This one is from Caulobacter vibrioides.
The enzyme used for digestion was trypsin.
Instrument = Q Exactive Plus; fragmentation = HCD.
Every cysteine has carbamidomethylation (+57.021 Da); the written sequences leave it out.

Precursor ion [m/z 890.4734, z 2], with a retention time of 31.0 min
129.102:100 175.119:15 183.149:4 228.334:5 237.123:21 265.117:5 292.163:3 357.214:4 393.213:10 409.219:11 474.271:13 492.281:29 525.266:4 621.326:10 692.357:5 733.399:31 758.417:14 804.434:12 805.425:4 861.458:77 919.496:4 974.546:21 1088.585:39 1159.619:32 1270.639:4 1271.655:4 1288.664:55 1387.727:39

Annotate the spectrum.
y_1 +R (175.119) | y_3 +AY (409.219) | y_6 +PQV (733.399) | y_7 +A (804.434) | y_8 +G (861.458) | y_9 +I (974.546) | y_10 +N (1088.585) | y_11 +A (1159.619) | y_12 +E (1288.664) | y_13 +V (1387.727) | y_14²⁺ +K (758.417) | b_2 +TY (265.117) | b_3 +K (393.213) | b_4 +V (492.281) | b_5 +E (621.326) | b_6 +A (692.357) | b_8 +NI (919.496) | b_4-H2O (474.271) | a_2 (237.123) | int YK (292.163) | int KVE (357.214)

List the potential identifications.
TYKVEANIGAPQVAYR
Chance of being right: 99%

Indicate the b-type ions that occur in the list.
b2, b3, b4, b5, b6 and b8.